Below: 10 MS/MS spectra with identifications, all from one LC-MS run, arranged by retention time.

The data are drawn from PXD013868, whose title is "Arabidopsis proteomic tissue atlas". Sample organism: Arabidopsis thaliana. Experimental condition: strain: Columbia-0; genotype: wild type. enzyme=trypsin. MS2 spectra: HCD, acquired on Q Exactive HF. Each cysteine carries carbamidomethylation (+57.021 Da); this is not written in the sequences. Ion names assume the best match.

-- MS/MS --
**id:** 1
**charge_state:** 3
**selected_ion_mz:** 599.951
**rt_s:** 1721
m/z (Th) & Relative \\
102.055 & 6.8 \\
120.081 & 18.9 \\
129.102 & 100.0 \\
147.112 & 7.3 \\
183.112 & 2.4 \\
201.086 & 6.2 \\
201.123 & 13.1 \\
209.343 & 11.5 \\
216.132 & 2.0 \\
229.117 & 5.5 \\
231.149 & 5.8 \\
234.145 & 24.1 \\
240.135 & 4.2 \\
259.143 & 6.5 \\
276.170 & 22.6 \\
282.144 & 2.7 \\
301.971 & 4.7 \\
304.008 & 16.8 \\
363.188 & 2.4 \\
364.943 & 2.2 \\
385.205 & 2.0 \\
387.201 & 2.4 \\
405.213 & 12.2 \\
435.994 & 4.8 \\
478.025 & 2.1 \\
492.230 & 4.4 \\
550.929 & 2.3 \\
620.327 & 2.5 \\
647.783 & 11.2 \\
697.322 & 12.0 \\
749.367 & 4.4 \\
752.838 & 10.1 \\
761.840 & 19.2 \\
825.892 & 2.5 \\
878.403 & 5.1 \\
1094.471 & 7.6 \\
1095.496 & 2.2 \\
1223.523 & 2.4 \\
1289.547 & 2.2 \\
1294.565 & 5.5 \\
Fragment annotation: 147.112: y1+ +K, 234.145: y2+ +S, 363.188: y3+ +E, 492.230: y4+ +E, 620.327: y5+ +K, 749.367: y6+ +E, 878.403: y7+ +E, 1094.471: y9+ +SE, 1223.523: y10+ +E, 1294.565: y11+ +A, 647.783: y11++, 697.322: y12++ +V, 761.840: y13++ +E, 825.892: y14++ +K, 550.929: y14+++, 276.170: b2+ +FK, 405.213: b3+ +E, 129.102: y1-H2O+, 216.132: y2-H2O+, 752.838: y13-H2O++, 259.143: b2-NH3+, 387.201: b3-H2O+, 201.086: int(AE), 201.123: int(EV-CO), 229.117: int(EV), 102.055: Imm-E, 120.081: Imm-F
Best match: FKEVAESEEEKEESK
Match confidence: confident, 99%
Also possible: none in contention

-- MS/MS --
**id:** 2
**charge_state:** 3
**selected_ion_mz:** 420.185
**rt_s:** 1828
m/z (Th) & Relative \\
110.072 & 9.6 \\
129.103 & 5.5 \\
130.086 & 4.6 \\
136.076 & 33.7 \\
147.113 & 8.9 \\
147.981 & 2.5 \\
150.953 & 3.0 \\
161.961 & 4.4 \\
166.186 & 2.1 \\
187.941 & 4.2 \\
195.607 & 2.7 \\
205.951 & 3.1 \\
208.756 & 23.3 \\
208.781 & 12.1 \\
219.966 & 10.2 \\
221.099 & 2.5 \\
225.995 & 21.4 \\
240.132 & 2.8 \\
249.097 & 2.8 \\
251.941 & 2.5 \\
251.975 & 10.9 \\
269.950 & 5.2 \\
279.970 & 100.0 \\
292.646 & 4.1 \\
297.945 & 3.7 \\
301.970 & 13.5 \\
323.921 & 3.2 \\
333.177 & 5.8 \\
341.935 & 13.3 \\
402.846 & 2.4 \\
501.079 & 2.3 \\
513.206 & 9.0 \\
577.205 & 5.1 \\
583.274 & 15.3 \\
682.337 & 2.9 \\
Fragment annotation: 147.113: y1+ +K, 333.177: y3+ +GE, 583.274: y5+ +YS, 682.337: y6+ +V, 577.205: b4+, 129.103: y1-H2O+, 130.086: y1-NH3+, 513.206: b4-CH4SO+, 110.072: Imm-H, 136.076: Imm-Y
Best match: M(+15.99)EHYVYSGEK
Match confidence: probable, 90%
Also possible: none in contention

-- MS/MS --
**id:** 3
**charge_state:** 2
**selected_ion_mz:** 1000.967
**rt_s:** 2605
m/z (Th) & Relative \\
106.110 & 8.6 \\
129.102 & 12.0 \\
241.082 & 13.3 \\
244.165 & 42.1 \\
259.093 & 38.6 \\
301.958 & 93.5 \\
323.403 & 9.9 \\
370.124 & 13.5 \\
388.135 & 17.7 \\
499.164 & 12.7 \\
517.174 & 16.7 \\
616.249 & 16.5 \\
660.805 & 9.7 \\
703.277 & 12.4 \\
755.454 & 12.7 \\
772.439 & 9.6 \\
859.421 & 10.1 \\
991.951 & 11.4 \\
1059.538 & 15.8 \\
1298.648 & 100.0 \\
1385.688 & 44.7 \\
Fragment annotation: 244.165: y2+ +PK, 1059.538: y10+, 1298.648: y13+ +PAA, 1385.688: y14+ +S, 259.093: b2+ +EE, 388.135: b3+ +E, 517.174: b4+ +E, 616.249: b5+ +V, 703.277: b6+ +S, 129.102: y1-H2O+, 241.082: b2-H2O+, 370.124: b3-H2O+, 499.164: b4-H2O+, 991.951: p-H2O++
Best match: EEEEVSPAAEASAEEAKPK
Match confidence: probable, 90%
Also possible: none in contention

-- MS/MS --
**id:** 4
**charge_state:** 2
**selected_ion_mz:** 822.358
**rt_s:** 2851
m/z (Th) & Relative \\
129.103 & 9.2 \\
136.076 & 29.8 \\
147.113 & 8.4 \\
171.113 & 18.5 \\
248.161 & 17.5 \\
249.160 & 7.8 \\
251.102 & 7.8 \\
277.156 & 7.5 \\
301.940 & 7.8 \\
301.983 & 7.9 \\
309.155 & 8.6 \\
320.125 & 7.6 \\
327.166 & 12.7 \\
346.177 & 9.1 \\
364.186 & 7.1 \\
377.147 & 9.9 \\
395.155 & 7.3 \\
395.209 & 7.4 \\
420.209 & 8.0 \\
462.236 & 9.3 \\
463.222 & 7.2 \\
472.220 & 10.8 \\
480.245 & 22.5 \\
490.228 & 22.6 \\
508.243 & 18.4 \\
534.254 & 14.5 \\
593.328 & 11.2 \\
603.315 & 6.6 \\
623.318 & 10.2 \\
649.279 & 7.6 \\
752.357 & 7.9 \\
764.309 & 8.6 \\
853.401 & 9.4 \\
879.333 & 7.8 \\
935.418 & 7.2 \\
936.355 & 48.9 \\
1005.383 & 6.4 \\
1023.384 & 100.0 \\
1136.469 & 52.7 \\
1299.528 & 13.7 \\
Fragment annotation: 147.113: y1+ +K, 248.161: y2+ +T, 420.209: y4+ +GD, 534.254: y5+ +N, 649.279: y6+ +D, 764.309: y7+ +D, 879.333: y8+ +D, 936.355: y9+ +G, 1023.384: y10+ +S, 1136.469: y11+ +L, 1299.528: y12+ +Y, 171.113: b2+ +LG, 508.243: b5+ +SSY, 129.103: y1-H2O+, 1005.383: y10-H2O+, 327.166: b4-H2O+, 490.228: b5-H2O+, 603.315: b6-H2O+, 480.245: a5+, 249.160: int(YL-CO), 251.102: int(SY), 277.156: int(YL), 346.177: int(SYL-H2O), 364.186: int(SYL), 395.155: int(GSSY), 136.076: Imm-Y
Best match: LGSSYLSGDDDNGDTK
Match confidence: confident, 99%
Also possible: none in contention

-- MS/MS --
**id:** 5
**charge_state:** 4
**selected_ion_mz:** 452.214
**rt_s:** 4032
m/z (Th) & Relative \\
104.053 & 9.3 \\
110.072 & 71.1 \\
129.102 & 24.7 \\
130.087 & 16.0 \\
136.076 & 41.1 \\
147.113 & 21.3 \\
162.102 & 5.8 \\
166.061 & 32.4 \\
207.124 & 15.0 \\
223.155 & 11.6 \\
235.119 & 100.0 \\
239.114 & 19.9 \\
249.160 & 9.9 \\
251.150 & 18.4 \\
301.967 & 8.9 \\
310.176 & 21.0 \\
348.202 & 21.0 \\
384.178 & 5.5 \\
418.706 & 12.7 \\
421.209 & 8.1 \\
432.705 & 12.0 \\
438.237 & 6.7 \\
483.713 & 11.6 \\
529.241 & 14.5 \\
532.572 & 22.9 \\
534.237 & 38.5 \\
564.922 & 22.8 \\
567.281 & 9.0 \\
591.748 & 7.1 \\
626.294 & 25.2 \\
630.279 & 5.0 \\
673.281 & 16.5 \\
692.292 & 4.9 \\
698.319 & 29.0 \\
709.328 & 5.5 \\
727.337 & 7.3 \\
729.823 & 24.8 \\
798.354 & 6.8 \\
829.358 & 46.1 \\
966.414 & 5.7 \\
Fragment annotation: 147.113: y1+ +K, 310.176: y2+ +Y, 438.237: y3+ +Q, 567.281: y4+ +E, 698.319: y5+ +M, 829.358: y6+ +M, 966.414: y7+ +H, 483.713: y7++, 534.237: y8++ +T, 591.748: y9++ +D, 673.281: y10++ +Y, 729.823: y11++ +L, 798.354: y12++ +H, 532.572: y12+++, 564.922: y13+++ +P, 348.202: b3+ +LPH, 129.102: y1-H2O+, 130.087: y1-NH3+, 421.209: y3-NH3+, 207.124: int(PH-CO), 223.155: int(HL-CO), 235.119: int(PH), 239.114: int(TH), 251.150: int(HL), 529.241: int(HLYD), 626.294: int(PHLYD), 727.337: int(PHLYDT), 104.053: Imm-M, 110.072: Imm-H, 136.076: Imm-Y
Best match: LPHLYDTHMMEQYK
Match confidence: confident, 99%
Also possible: none in contention

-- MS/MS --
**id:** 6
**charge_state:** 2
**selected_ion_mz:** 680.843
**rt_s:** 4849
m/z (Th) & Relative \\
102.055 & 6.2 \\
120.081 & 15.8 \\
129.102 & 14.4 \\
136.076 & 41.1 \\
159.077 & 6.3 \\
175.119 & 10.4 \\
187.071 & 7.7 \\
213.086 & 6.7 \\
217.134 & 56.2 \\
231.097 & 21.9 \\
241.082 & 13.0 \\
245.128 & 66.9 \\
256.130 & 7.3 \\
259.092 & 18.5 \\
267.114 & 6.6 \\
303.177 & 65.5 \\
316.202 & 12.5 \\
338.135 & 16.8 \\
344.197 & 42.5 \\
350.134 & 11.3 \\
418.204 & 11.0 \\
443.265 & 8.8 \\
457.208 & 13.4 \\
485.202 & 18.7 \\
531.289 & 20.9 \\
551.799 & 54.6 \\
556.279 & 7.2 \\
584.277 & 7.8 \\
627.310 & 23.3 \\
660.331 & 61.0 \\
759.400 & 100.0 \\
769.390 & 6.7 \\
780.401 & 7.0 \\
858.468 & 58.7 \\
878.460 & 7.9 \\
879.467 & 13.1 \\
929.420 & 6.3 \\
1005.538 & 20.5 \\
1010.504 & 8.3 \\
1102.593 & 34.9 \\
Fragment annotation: 175.119: y1+ +R, 303.177: y2+ +Q, 418.204: y3+ +D, 531.289: y4+ +L, 660.331: y5+ +E, 759.400: y6+ +V, 858.468: y7+ +V, 1005.538: y8+ +F, 1102.593: y9+ +P, 551.799: y9++, 259.092: b2+ +EE, 241.082: b2-H2O+, 338.135: b3-H2O+, 485.202: b4-H2O+, 584.277: b5-H2O+, 102.055: a1+, 231.097: a2+, 217.134: int(PF-CO), 245.128: int(PF), 344.197: int(PFV), 443.265: int(PFVV), 120.081: Imm-F
Best match: EEPFVVELDQR
Match confidence: confident, 99%
Also possible: none in contention

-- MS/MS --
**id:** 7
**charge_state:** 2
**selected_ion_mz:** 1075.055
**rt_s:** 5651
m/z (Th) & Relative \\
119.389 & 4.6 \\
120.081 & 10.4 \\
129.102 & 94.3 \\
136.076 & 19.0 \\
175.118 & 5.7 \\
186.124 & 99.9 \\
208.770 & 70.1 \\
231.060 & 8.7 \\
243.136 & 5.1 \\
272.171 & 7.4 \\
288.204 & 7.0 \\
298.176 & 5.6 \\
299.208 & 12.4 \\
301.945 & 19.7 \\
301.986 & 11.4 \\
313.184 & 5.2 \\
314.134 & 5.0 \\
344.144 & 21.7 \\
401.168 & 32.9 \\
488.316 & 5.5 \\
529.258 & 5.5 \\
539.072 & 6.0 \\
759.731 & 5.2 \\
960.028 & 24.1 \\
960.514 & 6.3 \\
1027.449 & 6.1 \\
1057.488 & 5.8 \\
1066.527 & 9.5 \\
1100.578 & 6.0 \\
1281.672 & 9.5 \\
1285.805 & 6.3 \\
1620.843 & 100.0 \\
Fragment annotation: 175.118: y1+ +R, 288.204: y2+ +L, 488.316: y4+ +SL, 1281.672: y11+, 1620.843: y14+ +PEL, 960.028: y17++ +LGK, 231.060: b2+ +DD, 344.144: b3+ +L, 401.168: b4+ +G, 529.258: b5+ +K, 1066.527: p-NH3++, 299.208: int(LGK), 136.076: Imm-Y
Best match: DDLGKPELESSVYEVSLLR
Match confidence: probable, 90%
Also possible: none in contention

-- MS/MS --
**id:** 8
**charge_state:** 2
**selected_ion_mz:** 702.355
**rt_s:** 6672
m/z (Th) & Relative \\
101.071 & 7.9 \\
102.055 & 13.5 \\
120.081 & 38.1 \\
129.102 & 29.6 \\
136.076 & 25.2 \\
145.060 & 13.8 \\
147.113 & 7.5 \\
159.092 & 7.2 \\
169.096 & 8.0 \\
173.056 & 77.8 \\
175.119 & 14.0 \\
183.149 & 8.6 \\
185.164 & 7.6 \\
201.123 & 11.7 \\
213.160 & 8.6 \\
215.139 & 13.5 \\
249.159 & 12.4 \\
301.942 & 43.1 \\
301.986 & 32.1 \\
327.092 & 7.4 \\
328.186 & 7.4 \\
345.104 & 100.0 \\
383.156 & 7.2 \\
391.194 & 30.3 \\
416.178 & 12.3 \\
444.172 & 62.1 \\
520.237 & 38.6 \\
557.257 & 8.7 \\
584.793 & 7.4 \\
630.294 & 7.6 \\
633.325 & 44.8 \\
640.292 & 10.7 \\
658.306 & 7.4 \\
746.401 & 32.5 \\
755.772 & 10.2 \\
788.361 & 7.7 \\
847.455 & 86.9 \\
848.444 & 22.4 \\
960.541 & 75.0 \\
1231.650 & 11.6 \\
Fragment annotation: 147.113: y1+ +K, 847.455: y7+, 960.541: y8+ +L, 1231.650: y11+ +SPS, 173.056: b2+ +GD, 444.172: b5+ +SPS, 557.257: b6+ +L, 129.102: y1-H2O+, 145.060: a2+, 416.178: a5+, 102.055: Imm-E, 120.081: Imm-F
Best match: GDSPSLLDEFVPK
Match confidence: probable, 90%
Also possible: none in contention

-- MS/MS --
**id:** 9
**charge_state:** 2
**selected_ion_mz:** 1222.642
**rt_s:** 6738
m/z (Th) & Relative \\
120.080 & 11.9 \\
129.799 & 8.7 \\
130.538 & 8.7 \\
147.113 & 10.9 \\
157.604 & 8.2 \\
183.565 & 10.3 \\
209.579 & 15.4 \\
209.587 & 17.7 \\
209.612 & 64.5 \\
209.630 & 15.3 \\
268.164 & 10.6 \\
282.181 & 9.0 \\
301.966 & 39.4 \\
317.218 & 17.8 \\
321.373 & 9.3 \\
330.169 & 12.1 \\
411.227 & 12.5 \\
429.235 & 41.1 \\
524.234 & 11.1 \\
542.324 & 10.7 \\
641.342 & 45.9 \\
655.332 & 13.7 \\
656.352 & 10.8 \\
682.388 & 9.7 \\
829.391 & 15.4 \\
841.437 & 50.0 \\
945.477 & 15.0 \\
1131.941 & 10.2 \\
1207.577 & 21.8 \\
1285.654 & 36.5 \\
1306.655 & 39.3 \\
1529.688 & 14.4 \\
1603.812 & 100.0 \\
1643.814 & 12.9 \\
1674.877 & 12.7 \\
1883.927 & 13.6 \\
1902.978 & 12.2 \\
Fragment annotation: 147.113: y1+ +K, 317.218: y3+ +AV, 945.477: y9+, 1207.577: y11+ +FD, 1306.655: y12+ +V, 1603.812: y15+ +PSI, 1674.877: y16+ +A, 1902.978: y19+ +GGN, 429.235: b4+, 542.324: b5+ +L, 656.352: b7+ +GG, 841.437: b9+ +NA, 282.181: b3-H2O+, 411.227: b4-H2O+, 120.080: Imm-F
Best match: VSLELGGNAPSIVFDDADLDVAVK
Match confidence: probable, 90%
Also possible: none in contention

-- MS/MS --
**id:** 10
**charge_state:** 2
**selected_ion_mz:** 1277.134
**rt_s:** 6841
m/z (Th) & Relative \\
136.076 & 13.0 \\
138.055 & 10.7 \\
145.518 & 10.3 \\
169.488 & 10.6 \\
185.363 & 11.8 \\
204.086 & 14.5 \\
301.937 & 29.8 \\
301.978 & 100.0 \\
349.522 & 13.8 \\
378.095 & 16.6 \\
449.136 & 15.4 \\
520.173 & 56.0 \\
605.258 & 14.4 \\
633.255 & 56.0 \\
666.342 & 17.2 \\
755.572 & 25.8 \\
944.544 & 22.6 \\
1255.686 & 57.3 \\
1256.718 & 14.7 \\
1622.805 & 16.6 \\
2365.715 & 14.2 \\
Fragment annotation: 944.544: y8+, 1255.686: y11+ +PVD, 378.095: b3+ +M(+15.99)DD, 449.136: b4+ +A, 520.173: b5+ +A, 633.255: b6+ +I, 605.258: a6+, 136.076: Imm-Y
Best match: M(+15.99)DDAAIIGGAFGYPVDITNNIELK
Match confidence: probable, 90%
Also possible: none in contention